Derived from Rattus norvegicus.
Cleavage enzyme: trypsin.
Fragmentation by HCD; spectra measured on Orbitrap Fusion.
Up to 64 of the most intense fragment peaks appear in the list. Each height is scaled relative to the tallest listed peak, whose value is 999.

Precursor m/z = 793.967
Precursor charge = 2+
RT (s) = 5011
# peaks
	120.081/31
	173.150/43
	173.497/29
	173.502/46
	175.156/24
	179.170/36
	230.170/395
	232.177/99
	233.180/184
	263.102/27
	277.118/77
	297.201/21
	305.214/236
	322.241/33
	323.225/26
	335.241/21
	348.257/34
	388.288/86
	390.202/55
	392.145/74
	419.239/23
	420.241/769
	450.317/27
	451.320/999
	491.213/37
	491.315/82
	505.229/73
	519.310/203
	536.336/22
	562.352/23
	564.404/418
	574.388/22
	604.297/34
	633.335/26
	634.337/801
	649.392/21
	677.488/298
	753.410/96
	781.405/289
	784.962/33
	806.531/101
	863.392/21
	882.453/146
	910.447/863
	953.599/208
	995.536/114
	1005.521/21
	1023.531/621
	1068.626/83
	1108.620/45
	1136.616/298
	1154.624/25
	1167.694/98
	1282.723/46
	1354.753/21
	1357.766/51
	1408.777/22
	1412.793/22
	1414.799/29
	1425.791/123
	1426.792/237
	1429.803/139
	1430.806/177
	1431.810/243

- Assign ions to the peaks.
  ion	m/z
y(1)	451.32
y(2)	564.40
y(3)	677.49
y(4)	806.53
y(5)	953.60
y(6)	1068.63
y(7)	1167.69
b(1)	420.24
b(2)	519.31
b(3)	634.34
b(4)	781.41
b(5)	910.45
b(6)	1023.53
b(7)	1136.62
b(6)-H2O	1005.52
a(2)	491.32
a(4)	753.41
a(5)	882.45
a(6)	995.54
a(7)	1108.62
precursor-H2O++	784.96
int(DF)	263.10
int(FE)	277.12
int(FEL)	390.20
int(DFE)	392.15
int(VDFE)	491.21
int(DFEL)	505.23
imm. F	120.08
whole tag	305.21

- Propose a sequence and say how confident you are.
  - [+304.2071]-DVDFELIK[+304.2071] [0.99]

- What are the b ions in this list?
  b1, b2, b3, b4, b5, b6 and b7.